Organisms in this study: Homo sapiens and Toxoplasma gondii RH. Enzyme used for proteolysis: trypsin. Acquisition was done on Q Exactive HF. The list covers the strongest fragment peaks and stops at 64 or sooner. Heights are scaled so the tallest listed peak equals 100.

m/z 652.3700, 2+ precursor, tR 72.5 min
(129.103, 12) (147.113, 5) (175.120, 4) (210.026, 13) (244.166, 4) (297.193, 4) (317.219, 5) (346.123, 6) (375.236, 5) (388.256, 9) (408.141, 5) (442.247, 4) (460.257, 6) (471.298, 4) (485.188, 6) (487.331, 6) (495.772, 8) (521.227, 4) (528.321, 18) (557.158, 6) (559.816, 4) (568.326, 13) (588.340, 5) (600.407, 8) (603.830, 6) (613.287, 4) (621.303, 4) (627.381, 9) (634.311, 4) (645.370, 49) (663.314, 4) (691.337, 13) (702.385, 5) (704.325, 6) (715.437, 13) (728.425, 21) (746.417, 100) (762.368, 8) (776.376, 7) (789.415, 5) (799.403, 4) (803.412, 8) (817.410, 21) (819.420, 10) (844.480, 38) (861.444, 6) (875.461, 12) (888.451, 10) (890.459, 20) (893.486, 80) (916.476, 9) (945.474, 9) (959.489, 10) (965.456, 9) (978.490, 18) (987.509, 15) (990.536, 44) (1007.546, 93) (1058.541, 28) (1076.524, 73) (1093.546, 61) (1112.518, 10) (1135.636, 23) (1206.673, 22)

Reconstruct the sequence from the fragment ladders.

Given a precursor m/z of 652.3700 and a charge of 2+, the neutral mass equals 1302.725 Da.

y ladder, read from the C-terminal end, beginning with water plus a proton (19.018):
y1 147.113: +128.095 = K
y3 317.219: +170.106 = a mass that would fit A + V, or G + L/I
y4 388.256: +71.037 = A
y5 487.331: +99.075 = V
y6 600.407: +113.076 = L/I
y7 715.437: +115.030 = D
y8 844.480: +129.043 = E
y9 1007.546: +163.066 = Y
y10 1135.636: +128.090 = K
y11 1206.673: +71.037 = A
Going from the last y ion to the whole peptide (MH+): 97.06 = P

b series | from N-terminus | start H+ (1.007):
b? 297.193: +296.186 = a stretch of undetermined residues
b? 460.257: +163.064 = Y
b? 704.325: +244.068 = a mass that would fit D + E
b? 817.410: +113.085 = L/I
b? 916.476: +99.066 = V
b? 987.509: +71.033 = A
b? 1058.541: +71.032 = A
Difference between MH+ less water and the last b ion: 227.18 = a mass that would fit K + V

From b 1058.541, y 147.113 and the neutral mass: 99.09 = V

matched_peptide = PAKYEDIVAAVK; calculated_mass = 1302.718 Da. The masses do not tell L from I, so that choice is not read from the ladders.

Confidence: 99%
Matched peaks: {"147.11": "y1", "317.22": "y3", "388.26": "y4", "487.33": "y5", "600.41": "y6", "715.44": "y7", "844.48": "y8", "1007.55": "y9", "1135.64": "y10", "568.33": "y10²⁺", "1206.67": "y11", "297.19": "b3", "460.26": "b4", "704.33": "b6", "817.41": "b7", "916.48": "b8", "987.51": "b9", "1058.54": "b10", "129.10": "y1-H2O", "559.82": "y10-NH3²⁺", "442.25": "b4-H2O", "799.40": "b7-H2O", "789.42": "a7", "408.14": "internal-YED", "521.23": "internal-YEDI"}